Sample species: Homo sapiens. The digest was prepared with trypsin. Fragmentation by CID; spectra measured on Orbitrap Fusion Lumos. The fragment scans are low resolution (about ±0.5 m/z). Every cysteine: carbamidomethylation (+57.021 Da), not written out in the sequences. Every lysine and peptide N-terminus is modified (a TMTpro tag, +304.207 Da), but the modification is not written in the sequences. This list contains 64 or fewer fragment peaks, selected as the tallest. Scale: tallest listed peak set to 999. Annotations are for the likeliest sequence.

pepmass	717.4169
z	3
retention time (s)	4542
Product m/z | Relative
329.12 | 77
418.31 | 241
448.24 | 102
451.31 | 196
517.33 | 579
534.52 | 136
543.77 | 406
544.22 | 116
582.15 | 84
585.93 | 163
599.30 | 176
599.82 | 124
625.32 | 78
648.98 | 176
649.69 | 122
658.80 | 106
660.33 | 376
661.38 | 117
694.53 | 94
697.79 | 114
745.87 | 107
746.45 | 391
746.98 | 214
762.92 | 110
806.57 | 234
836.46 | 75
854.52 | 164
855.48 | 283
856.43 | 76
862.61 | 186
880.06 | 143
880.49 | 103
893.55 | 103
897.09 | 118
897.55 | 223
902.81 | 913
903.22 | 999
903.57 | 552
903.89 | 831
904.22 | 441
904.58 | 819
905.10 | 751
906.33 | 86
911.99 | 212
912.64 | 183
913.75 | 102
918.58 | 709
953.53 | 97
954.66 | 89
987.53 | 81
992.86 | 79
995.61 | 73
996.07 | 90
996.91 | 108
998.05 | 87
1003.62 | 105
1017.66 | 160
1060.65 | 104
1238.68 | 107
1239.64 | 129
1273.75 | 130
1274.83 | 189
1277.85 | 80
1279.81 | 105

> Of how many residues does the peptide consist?
A total of 17 residues.

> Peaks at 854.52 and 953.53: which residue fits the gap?
Gap 99.01: valine (V), residue mass 99.07.

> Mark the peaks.
329.12 (y3) | 854.52 (y8) | 953.53 (y9) | 694.53 (b3) | 904.58 (b5) | 1003.62 (b6) | 1060.65 (b7) | 599.30 (b8++) | 648.98 (b9++) | 762.92 (b11++) | 911.99 (b14++) | 836.46 (y8-H2O) | 902.81 (b14-H2O++)

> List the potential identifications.
  EFLPIVGHVQVAQVPGR: highly likely, 95%

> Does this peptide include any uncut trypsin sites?
Zero missed sites.

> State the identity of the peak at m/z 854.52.
m/z 854.52 corresponds to y8, i.e. the last 8 residues (QVAQVPGR), charge 1+.

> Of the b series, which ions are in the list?
b3, b5, b6, b7, b8, b9, b11 and b14.